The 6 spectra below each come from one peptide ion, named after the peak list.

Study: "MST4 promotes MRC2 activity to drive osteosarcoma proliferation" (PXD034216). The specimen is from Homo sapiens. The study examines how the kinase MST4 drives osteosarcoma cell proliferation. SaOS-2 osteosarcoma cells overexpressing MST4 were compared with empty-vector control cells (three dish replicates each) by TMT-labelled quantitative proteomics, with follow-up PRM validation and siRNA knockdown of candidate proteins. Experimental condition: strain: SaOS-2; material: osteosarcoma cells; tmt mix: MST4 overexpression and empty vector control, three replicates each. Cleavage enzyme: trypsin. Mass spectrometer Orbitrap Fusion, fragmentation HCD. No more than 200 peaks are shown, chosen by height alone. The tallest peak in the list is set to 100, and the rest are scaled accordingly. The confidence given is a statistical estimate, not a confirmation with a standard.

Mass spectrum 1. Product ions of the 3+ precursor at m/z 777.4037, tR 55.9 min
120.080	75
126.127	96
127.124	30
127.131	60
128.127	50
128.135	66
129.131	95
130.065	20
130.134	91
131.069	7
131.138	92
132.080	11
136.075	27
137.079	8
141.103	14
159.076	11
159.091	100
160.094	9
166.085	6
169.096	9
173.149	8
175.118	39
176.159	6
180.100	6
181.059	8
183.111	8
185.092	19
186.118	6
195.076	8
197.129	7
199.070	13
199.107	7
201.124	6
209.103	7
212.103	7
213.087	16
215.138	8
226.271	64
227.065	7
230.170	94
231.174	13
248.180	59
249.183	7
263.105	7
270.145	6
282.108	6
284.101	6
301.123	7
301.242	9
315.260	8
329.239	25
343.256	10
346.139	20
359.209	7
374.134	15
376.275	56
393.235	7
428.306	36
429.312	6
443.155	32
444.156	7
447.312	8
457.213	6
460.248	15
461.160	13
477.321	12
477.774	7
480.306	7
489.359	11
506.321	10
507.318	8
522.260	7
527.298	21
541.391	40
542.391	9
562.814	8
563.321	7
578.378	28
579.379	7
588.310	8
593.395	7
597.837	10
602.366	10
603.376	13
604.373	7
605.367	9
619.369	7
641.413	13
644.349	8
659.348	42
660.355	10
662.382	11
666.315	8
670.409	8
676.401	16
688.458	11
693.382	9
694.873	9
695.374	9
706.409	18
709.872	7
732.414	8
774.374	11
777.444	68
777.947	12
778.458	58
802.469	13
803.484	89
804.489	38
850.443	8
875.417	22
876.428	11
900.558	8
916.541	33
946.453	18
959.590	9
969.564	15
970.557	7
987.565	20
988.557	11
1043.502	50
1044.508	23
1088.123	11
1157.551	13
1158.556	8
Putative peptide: [+229.1629]-VVIFDPSWNPATDAQAVDR (prob. 0.99)
PTMs: a TMT 6/10/11-plex tag on the N-terminus
Explained peaks:
ion	m/z
immonium W	159.091
reporter	126.127
reporter	129.131
cleaved tag	230.170
reporter	131.138
reporter	130.134
b(5)	803.484
immonium F	120.080
reporter	128.135
reporter	127.131
reporter	128.127
y(10)	1043.502
y(6)	659.348
b(3)	541.391
y(1)	175.118
b(5) 13C	804.489
b(2)	428.306
reporter	127.124
b(1)	329.239
y(10) 13C	1044.508
y(8)	875.417
b(7)	987.565
y(9)	946.453
b(7)-H2O	969.564
y(4)	460.248
y(11)	1157.551
cleaved tag 13C	231.174
b(4)	688.458
y(7)	774.374
y(8) 13C	876.428
y(6) 13C	660.355
immonium W 13C	160.094
b(3) 13C	542.391
a(1)	301.242
y(5)	588.310
y(11) 13C	1158.556
y(10)++	522.260
b(2) 13C	429.312
internal PAT	270.145

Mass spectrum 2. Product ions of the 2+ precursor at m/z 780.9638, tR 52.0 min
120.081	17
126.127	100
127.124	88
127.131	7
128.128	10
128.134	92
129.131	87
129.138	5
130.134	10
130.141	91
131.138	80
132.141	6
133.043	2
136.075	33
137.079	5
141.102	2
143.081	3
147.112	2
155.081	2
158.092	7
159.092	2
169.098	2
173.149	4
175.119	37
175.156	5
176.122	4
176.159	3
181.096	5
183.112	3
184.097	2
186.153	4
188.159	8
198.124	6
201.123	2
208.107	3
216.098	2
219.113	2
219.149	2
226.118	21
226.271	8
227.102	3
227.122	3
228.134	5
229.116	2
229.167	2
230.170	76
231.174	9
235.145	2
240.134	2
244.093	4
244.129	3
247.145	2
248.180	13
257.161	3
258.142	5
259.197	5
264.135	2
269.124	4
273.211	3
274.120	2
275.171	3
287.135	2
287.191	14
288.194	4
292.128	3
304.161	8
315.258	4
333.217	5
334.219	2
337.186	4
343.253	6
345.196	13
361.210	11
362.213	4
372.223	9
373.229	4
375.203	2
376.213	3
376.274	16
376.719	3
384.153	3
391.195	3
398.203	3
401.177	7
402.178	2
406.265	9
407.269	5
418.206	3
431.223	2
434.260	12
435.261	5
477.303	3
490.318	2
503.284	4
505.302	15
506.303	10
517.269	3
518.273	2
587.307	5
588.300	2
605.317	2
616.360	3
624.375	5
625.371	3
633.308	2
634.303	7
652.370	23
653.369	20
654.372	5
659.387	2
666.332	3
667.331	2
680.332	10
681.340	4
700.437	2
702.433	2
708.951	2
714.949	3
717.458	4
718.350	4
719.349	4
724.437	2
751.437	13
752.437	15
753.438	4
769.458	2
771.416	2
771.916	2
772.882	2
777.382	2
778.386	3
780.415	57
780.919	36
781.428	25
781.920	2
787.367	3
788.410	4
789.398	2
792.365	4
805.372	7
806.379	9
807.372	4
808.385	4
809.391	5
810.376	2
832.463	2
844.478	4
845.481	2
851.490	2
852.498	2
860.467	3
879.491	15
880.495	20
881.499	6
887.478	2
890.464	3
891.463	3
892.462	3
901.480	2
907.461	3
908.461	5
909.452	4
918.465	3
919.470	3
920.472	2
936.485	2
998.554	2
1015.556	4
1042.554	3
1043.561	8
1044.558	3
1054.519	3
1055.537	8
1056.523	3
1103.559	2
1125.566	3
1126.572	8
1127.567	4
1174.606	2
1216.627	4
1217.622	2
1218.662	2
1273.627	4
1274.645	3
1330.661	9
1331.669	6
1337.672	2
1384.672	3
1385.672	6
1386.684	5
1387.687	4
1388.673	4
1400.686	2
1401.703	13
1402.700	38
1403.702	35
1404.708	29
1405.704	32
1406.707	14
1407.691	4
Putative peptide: [+229.1629]-IC[+57.0215]ILDGGINK[+229.1629] (prob. 0.90)
PTMs: a TMT 6/10/11-plex tag on the N-terminus, carbamidomethylation on C2 and a TMT 6/10/11-plex tag on K10
Explained peaks:
ion	m/z
reporter	126.127
reporter	128.134
reporter	130.141
reporter	127.124
reporter	129.131
reporter	131.138
cleaved tag	230.170
y(1)	376.274
reporter	130.134
reporter	128.128
cleaved tag 13C	231.174
reporter	127.131
b(1)	343.253
reporter 13C	132.141
reporter	129.138
b(5)	844.478
a(1)	315.258
b(2)	503.284
y(2)	490.318
immonium C(cam)	133.043
y(6)	832.463
y(9)	1218.662
b(5) 13C	845.481

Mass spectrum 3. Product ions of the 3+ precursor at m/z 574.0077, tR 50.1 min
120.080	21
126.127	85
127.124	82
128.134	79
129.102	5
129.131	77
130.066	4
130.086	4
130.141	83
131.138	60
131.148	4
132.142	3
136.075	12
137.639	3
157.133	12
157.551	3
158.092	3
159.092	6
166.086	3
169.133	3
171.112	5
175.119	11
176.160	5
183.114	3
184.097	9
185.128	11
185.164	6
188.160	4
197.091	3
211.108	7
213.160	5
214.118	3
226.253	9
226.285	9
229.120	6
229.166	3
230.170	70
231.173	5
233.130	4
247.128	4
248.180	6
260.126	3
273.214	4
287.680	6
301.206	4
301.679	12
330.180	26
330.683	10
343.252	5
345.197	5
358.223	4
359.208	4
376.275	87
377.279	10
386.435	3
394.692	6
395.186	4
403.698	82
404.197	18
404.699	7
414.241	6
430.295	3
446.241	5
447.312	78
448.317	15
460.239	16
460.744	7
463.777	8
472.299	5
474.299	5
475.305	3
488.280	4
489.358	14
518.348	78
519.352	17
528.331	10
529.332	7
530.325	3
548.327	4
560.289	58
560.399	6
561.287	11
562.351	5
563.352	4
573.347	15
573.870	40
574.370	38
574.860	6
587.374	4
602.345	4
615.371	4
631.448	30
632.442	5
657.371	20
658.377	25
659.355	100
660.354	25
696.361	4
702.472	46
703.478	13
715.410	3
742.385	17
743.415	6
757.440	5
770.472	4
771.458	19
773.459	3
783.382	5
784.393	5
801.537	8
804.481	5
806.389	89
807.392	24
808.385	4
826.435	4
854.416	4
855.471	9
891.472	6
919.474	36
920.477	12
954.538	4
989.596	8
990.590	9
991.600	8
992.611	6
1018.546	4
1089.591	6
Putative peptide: [+229.1629]-DTNVM[+15.9949]LVALAAK[+229.1629] (prob. 0.99)
PTMs: a TMT 6/10/11-plex tag on the N-terminus, oxidation on M5 and a TMT 6/10/11-plex tag on K12
Explained peaks:
ion	m/z
b(4)	659.355
b(5)	806.389
y(1)	376.275
reporter	126.127
reporter	130.141
reporter	127.124
reporter	128.134
y(3)	518.348
y(2)	447.312
reporter	129.131
cleaved tag	230.170
reporter	131.138
b(3)	560.289
y(5)	702.472
b(6)	919.474
b(4) 13C	660.354
b(5) 13C	807.392
y(3) 13C	519.352
y(2) 13C	448.317
y(5) 13C	703.478
internal AL-CO	157.133
b(6) 13C	920.477
internal AL	185.128
y(1) 13C	377.279
b(6)-CH4SO	855.471
y(6)	801.537
internal LV-CO	185.164
b(8)	1089.591
b(1)	345.197
b(2)	446.241
internal VA	171.112
internal LV	213.160
cleaved tag 13C	231.173
reporter	131.148
b(7)-CH4SO	954.538
b(7)	1018.546
internal NV	214.118
reporter 13C	132.142

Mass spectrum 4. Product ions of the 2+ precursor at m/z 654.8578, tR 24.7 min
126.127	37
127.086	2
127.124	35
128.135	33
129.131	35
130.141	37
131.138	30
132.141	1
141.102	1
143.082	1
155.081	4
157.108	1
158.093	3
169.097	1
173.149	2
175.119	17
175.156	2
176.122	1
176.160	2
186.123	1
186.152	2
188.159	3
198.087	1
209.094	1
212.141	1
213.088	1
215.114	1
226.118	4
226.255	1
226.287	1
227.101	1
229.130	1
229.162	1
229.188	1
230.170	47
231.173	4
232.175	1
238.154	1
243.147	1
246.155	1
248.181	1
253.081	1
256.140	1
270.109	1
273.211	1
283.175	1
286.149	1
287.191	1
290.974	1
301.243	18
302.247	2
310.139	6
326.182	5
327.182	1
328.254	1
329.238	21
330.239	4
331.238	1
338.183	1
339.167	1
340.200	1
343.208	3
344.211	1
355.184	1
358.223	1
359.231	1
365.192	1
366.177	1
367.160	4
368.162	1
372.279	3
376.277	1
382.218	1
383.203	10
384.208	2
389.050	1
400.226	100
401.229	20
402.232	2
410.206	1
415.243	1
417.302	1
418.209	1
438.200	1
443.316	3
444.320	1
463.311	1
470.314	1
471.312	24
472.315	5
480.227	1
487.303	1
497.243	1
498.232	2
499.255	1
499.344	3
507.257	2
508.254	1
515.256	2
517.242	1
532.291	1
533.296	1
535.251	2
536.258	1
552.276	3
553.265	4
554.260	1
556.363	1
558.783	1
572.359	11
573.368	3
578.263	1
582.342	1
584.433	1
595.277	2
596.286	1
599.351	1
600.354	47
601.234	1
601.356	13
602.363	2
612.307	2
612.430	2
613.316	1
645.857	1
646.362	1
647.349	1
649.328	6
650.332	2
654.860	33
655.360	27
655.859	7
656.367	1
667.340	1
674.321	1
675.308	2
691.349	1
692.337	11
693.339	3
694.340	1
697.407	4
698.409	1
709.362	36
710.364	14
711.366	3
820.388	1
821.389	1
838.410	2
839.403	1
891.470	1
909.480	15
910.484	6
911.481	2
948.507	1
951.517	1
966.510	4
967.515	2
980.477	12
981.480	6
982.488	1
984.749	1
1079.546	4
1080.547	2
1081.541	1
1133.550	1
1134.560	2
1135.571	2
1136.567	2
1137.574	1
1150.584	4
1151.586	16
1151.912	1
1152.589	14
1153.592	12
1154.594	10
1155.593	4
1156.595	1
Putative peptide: [+229.1629]-VAAEPPDGPAR (prob. 0.99)
PTMs: a TMT 6/10/11-plex tag on the N-terminus
Explained peaks:
ion	m/z
y(4)	400.226
b(4)	600.354
cleaved tag	230.170
reporter	126.127
reporter	130.141
y(7)	709.362
reporter	129.131
reporter	127.124
reporter	128.135
precursor++	654.860
reporter	131.138
precursor++ 13C	655.360
b(3)	471.312
b(1)	329.238
y(4) 13C	401.229
a(1)	301.243
y(1)	175.119
b(7)	909.480
y(7) 13C	710.364
b(4) 13C	601.356
y(10)	980.477
a(4)	572.359
y(7)-NH3	692.337
y(4)-NH3	383.203
precursor++ 13C2	655.859
b(7) 13C	910.484
internal PPD	310.139
y(10) 13C	981.480
y(3)-NH3	326.182
b(3) 13C	472.315
b(5)	697.407
b(8)	966.510
b(1) 13C	330.239
internal GP	155.081
internal GPA	226.118
cleaved tag 13C	231.173
internal PPDG	367.160
a(3)	443.316
y(7)-NH3 13C	693.339
y(7) 13C2	711.366
a(2)	372.279
y(3)	343.208
y(1)-NH3	158.093
internal GP-CO	127.086
internal PPDGPA	535.251
y(8)	838.410
a(1) 13C	302.247
y(6)	612.307
y(5)	515.256
b(4) 13C2	602.363
y(5)-NH3	498.232
y(6)-NH3	595.277
y(4)-NH3 13C	384.208
y(4) 13C2	402.232
b(8) 13C	967.515
b(7) 13C2	911.481
internal PA	169.097
internal PDG	270.109
b(5) 13C	698.409
y(2)-NH3	229.130
y(7)-H2O	691.349
internal PA-CO	141.102
y(10) 13C2	982.488
y(1)-H2O	157.108
y(1) 13C	176.122
y(4)-H2O	382.218
precursor-H2O++	645.857
b(4)-H2O	582.342
reporter 13C	132.141
y(7)-NH3 13C2	694.340
internal PD	213.088
b(7)-H2O	891.470
internal EP	227.101
y(5)-H2O	497.243
y(2)	246.155
y(3) 13C	344.211
y(8)-H2O	820.388
internal AA	143.082
internal PDGPA	438.200
a(3) 13C	444.320
y(6)-NH3 13C	596.286
precursor++ 13C3	656.367
precursor-H2O++ 13C	646.362
y(6) 13C	613.316
internal PPDG 13C	368.162
y(7)++	355.184
internal EP-H2O	209.094
cleaved tag 13C2	232.175
y(3)-NH3 13C	327.182
internal PPDGPA 13C	536.258
y(8)-H2O 13C	821.389

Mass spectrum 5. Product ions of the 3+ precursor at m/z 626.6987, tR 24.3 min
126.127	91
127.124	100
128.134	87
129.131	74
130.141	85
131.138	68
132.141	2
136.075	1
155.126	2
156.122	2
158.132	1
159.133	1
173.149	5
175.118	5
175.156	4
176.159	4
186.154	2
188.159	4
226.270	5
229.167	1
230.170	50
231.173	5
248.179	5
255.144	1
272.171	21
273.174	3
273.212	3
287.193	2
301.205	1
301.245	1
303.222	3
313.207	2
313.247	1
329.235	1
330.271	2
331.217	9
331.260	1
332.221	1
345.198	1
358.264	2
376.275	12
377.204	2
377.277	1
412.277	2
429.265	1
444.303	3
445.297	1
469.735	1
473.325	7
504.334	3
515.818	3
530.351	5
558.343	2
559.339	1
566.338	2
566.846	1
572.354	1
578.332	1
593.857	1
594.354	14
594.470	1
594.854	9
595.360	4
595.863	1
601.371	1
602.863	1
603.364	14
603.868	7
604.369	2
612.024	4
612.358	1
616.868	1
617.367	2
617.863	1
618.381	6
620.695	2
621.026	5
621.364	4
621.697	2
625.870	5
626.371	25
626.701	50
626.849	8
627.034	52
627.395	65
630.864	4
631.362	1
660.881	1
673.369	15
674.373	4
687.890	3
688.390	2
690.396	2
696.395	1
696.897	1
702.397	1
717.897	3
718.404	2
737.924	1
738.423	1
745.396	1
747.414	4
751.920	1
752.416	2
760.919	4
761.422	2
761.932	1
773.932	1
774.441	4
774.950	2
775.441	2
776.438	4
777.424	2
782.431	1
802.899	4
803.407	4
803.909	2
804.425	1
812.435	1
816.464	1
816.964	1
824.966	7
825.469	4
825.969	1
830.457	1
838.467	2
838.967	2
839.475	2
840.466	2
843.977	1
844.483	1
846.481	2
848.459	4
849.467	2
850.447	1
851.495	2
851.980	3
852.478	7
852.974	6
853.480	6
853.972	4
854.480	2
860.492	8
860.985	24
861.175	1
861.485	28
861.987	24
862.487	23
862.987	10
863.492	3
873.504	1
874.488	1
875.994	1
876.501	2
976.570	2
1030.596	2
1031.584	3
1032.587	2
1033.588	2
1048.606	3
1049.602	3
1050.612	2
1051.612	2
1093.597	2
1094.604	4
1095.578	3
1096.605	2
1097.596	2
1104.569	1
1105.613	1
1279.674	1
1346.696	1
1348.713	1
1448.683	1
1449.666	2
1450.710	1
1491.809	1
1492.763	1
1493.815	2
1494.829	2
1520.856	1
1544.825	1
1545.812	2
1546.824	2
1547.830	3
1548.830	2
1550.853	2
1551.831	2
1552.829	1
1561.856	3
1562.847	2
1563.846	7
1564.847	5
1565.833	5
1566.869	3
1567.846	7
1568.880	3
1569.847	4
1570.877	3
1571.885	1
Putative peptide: [+229.1629]-TLNDK[+229.1629]TENQK[+229.1629] (prob. 0.99)
PTMs: a TMT 6/10/11-plex tag on the N-terminus, a TMT 6/10/11-plex tag on K5 and a TMT 6/10/11-plex tag on K10
Explained peaks:
ion	m/z
reporter	127.124
reporter	126.127
reporter	128.134
reporter	130.141
reporter	129.131
reporter	131.138
precursor+++ 13C	627.034
precursor+++	626.701
cleaved tag	230.170
b(4)	673.369
y(6)-H2O++	594.354
y(6)++	603.364
y(1)	376.275
y(6)-H2O++ 13C	594.854
b(1)	331.217
y(6)++ 13C	603.868
y(3)	618.381
a(3)	530.351
precursor-NH3+++	621.026
cleaved tag 13C	231.173
y(5)	848.459
precursor-NH3+++ 13C	621.364
y(9)++	774.441
y(6)-H2O++ 13C2	595.360
y(4)	747.414
b(4) 13C	674.373
b(7)++	630.864
a(1)	303.222
b(2)	444.303
y(8)++	717.897
b(8)++	687.890
y(2)	504.334
b(5)++	515.818
b(6)++	566.338
reporter 13C	132.141
y(8)++ 13C	718.404
b(9)++ 13C	752.416
y(5) 13C	849.467
precursor-H2O+++	620.695
b(3)	558.343
y(6)++ 13C2	604.369
precursor-NH3+++ 13C2	621.697
b(8)++ 13C	688.390
y(1)-H2O	358.264
y(5)-H2O	830.457
y(1) 13C	377.277
y(7)++	660.881
b(7)++ 13C	631.362
b(9)++	751.920
internal K[+229.1629]TEN	702.397
b(1) 13C	332.221
y(6)-H2O++ 13C3	595.863

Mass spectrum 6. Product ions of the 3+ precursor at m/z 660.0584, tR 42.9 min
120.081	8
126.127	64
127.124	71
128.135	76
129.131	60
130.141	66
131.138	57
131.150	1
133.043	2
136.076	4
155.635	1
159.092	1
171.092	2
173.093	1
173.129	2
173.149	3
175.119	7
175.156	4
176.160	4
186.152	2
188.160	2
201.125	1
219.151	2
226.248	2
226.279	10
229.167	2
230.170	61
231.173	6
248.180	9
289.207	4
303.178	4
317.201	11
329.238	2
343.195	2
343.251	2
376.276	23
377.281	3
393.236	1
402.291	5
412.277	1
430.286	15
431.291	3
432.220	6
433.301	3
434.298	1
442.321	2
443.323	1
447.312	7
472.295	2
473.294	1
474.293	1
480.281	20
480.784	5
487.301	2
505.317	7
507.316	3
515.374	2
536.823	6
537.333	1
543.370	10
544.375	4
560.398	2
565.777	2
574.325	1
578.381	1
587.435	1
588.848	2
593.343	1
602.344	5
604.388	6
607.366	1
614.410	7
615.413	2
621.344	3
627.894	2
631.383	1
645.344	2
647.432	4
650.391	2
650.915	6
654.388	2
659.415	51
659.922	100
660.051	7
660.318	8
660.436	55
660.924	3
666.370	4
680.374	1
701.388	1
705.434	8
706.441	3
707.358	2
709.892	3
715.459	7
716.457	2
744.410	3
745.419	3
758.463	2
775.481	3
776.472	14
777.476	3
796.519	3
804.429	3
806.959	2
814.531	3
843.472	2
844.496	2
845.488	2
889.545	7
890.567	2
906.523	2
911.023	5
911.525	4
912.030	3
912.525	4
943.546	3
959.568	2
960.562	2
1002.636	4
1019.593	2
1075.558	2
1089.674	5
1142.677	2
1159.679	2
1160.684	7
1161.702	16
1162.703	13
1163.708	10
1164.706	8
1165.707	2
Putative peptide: [+229.1629]-EK[+229.1629]QDLMQSLAK[+229.1629] (prob. 0.99)
PTMs: a TMT 6/10/11-plex tag on the N-terminus, a TMT 6/10/11-plex tag on K2 and a TMT 6/10/11-plex tag on K11
Explained peaks:
ion	m/z
reporter	128.135
reporter	127.124
reporter	130.141
reporter	126.127
cleaved tag	230.170
reporter	129.131
reporter	131.138
y(1)	376.276
b(4)++	480.281
y(2)-NH3	430.286
y(3)-NH3	543.370
y(2)	447.312
cleaved tag 13C	231.173
b(5)++	536.823
b(4)++ 13C	480.784
b(6)++	602.344
b(7)++	666.370
y(4)	647.432
y(3)-NH3 13C	544.375
y(2)-NH3 13C	431.291
y(1) 13C	377.281
y(5)	775.481
b(8)++	709.892
b(4)	959.568
y(7)	1019.593
y(6)	906.523
y(3)	560.398
precursor-NH3+++	654.388
y(5)-NH3	758.463
b(8)-NH3++	701.388
reporter	131.150
b(6)-H2O++	593.343